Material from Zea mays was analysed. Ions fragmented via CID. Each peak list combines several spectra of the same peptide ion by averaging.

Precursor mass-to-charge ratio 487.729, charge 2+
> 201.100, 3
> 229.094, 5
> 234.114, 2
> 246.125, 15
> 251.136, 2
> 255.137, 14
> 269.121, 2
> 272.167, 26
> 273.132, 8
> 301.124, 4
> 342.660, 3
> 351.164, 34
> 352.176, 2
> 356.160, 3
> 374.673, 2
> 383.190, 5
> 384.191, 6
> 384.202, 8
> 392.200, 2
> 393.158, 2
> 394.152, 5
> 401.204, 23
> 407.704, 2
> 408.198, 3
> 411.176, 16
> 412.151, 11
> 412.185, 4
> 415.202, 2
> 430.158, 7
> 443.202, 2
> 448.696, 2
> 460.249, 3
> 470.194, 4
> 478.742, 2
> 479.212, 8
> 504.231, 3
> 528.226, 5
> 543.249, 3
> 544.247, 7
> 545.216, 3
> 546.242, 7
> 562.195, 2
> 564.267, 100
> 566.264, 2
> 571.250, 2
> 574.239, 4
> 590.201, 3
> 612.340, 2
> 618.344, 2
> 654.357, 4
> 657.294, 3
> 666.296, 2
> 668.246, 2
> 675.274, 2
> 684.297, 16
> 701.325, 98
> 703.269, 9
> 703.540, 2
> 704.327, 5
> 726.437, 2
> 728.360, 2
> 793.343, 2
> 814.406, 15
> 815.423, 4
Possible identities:
- C[+57.0215]LHYEPR (confidence 99%)
Mods: carbamidomethylation on C1
Molecular formula: C42H63N13O12S
Monoisotopic mass: 973.4440 Da
Explained intensity: 80%
Backbone bonds with an ion: 5 of 6
Assigned peaks: 246.125 a(2); 255.137 y(2)-NH3; 272.167 y(2); 273.132 internal HY-CO; 301.124 internal HY; 342.660 y(5)-NH3++; 351.164 y(5)++; 383.190 a(3); 384.191 y(3)-NH3; 393.158 b(3)-H2O; 401.204 y(3); 407.704 y(6)++; 411.176 b(3); 412.151 internal HYE-H2O; 412.185 b(3) M+1; 430.158 internal HYE; 479.212 precursor-NH3++; 543.249 internal LHYE; 546.242 y(4)-H2O; 564.267 y(4); 574.239 b(4); 675.274 a(5); 684.297 y(5)-NH3; 701.325 y(5); 703.269 b(5); 814.406 y(6); 815.423 y(6) M+1